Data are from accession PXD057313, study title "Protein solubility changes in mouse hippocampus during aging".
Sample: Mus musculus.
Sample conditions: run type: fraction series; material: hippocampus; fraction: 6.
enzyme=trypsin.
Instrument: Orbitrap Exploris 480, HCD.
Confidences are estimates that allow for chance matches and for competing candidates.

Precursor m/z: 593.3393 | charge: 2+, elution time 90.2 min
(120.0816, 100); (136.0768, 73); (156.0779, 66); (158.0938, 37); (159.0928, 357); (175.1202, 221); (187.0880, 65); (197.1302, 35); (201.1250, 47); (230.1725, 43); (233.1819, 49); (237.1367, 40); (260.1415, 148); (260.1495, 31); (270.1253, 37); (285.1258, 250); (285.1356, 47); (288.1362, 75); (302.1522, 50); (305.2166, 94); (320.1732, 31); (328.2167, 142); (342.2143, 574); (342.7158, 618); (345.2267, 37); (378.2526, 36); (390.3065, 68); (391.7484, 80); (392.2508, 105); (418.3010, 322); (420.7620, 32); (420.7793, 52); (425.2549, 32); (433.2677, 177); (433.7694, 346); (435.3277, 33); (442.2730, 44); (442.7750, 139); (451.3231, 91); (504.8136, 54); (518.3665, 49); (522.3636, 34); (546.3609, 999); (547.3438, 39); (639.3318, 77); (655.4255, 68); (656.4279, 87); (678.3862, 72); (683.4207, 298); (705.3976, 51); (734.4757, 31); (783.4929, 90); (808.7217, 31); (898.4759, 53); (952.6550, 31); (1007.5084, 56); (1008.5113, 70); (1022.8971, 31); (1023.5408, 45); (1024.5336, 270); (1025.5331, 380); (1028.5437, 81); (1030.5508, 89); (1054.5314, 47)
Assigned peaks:
y1 175.12
y3 345.23
y5 639.33
y5^2 320.17
b1 418.30
b2 547.34
b3 678.39
b5 898.48
y1-NH3 158.09
a1 390.31
immonium Y 136.08
whole tag 305.22
Proposed sequence: [+304.2071]-LEMYGIR
Assignment confidence: fairly high, 90%
Modifications: a TMTpro tag on the N-terminus | Elemental formula: C47[13C]7H89N11[15N]2O14S | Monoisotopic mass: 1184.6548 Da | Precursor error: +7.8 ppm | Intensity explained: 14% | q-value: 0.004 | Measured neutral mass: 1184.664 Da | Order taken from the database: none